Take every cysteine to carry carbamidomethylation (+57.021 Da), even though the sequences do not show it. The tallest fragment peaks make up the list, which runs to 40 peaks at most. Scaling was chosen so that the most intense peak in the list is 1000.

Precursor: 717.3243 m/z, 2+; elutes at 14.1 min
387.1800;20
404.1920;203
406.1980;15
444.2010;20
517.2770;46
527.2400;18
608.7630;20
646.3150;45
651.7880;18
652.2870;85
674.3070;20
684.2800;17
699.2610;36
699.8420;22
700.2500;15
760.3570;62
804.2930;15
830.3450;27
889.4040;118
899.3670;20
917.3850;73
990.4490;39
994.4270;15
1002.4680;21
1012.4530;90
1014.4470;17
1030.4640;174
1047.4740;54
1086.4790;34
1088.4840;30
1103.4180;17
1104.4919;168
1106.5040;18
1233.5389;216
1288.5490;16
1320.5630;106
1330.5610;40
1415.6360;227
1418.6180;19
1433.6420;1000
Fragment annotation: y(3) at 404.1920; y(4) at 517.2770; y(5) at 646.3150; y(6) at 760.3570; y(7) at 889.4040; y(8) at 990.4490; y(9) at 1047.4740; y(10) at 1104.4919; y(11) at 1233.5389; y(12) at 1320.5630; b(4) at 387.1800; b(5) at 444.2010; b(7) at 674.3070; b(9) at 917.3850; b(10) at 1030.4640; y(10)-H2O at 1086.4790; y(11)-NH3++ at 608.7630; y(12)-H2O++ at 651.7880; y(12)-NH3++ at 652.2870; b(6)-H2O at 527.2400; b(9)-H2O at 899.3670; b(10)-H2O at 1012.4530; a(10) at 1002.4680; prec at 1433.6420
What it could be:
- LSEGGTENELPCK (prob. 0.99)
Precursor error: -11.4 ppm
Bonds covered: 10 of 12
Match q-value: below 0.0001
From protein: FAD dependent oxidoreductase domain-containing protein (PDIGIT_LOCUS13514, A0A9W4XQW9)
Taxon: Periconia digitata
Stretches of unproven order: P11-K13

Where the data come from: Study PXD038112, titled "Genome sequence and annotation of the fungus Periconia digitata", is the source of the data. Organism: Periconia digitata. Experimental condition: strain: Y3 (CNCM I-4278); material: mycelium. Protease: trypsin. The instrument in this experiment was timsTOF Pro.